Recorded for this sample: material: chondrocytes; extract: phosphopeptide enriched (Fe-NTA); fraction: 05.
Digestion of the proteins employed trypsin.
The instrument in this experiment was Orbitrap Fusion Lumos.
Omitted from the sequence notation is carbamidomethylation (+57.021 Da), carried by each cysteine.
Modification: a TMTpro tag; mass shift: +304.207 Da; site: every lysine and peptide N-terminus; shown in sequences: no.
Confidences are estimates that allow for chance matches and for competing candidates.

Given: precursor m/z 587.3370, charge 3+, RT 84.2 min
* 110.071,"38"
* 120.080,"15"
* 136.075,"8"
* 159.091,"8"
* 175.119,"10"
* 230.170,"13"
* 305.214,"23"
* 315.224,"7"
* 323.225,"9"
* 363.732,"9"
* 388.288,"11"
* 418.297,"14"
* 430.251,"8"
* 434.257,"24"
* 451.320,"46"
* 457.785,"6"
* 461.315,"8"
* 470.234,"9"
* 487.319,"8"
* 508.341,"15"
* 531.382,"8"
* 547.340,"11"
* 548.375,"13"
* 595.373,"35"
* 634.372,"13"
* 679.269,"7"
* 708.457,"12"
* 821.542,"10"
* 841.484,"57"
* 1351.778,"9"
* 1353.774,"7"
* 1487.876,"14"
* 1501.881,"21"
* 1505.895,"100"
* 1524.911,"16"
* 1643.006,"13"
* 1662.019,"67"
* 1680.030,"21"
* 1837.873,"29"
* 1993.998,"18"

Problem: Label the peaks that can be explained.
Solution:
- y1, 451.320
- y2, 508.341
- y3, 595.373
- y4, 708.457
- y5, 821.542
- b1, 461.315
- b5++, 470.234
- b4-H3PO4++, 363.732
- b5-H3PO4, 841.484
- cleaved tag, 305.214

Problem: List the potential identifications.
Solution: RPVS(ph)DLLSGK (0.99)

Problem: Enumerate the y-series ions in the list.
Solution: y1, y2, y3, y4 and y5.

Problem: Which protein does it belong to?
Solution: Tyrosine-protein phosphatase non-receptor type 21 (Ptpn21, Q62136), residues 819 to 828.

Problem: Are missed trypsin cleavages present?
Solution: It has none.